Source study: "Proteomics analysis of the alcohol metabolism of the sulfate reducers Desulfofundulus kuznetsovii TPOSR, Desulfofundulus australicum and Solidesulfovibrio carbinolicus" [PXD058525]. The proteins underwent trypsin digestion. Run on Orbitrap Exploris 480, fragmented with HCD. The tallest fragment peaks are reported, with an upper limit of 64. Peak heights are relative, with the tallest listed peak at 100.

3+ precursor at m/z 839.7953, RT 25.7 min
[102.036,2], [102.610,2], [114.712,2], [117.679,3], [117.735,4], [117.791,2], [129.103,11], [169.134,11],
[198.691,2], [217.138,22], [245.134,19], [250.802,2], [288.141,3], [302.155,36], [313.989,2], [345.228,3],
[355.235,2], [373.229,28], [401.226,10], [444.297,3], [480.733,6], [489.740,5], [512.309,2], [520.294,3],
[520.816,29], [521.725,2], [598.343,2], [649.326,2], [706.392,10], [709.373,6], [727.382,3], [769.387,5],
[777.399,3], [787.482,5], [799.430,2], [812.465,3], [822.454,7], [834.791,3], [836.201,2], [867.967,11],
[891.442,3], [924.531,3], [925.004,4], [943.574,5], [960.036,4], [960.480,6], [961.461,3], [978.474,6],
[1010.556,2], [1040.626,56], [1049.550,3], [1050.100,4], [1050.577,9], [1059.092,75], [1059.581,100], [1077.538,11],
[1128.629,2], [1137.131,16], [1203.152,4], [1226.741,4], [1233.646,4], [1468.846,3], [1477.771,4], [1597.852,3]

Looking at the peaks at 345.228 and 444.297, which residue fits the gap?
The spacing of 99.069 matches valine (V), whose residue mass is 99.068.

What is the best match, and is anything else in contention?
  LMGVPTAIHEQNSVPGVTNKVLGR (confidence 99%)

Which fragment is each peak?
m/z 217.138: a2
m/z 245.134: b2
m/z 288.141: int MGV
m/z 302.155: b3
m/z 345.228: y3
m/z 373.229: a4
m/z 401.226: b4
m/z 444.297: y4
m/z 512.309: y10-NH3++
m/z 520.294: int PTAIH
m/z 520.816: y10++
m/z 787.482: y7
m/z 799.430: y15++
m/z 867.967: y16++
m/z 924.531: y17++
m/z 943.574: y9
m/z 960.036: y18++
m/z 1010.556: y19++
m/z 1040.626: y10
m/z 1049.550: b10
m/z 1050.577: y20-NH3++
m/z 1059.092: y20++
m/z 1128.629: y22-NH3++
m/z 1137.131: y22++
m/z 1226.741: y12
m/z 1468.846: y14
m/z 1477.771: b14
m/z 1597.852: y15

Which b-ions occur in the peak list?
b2, b3, b4, b10 and b14.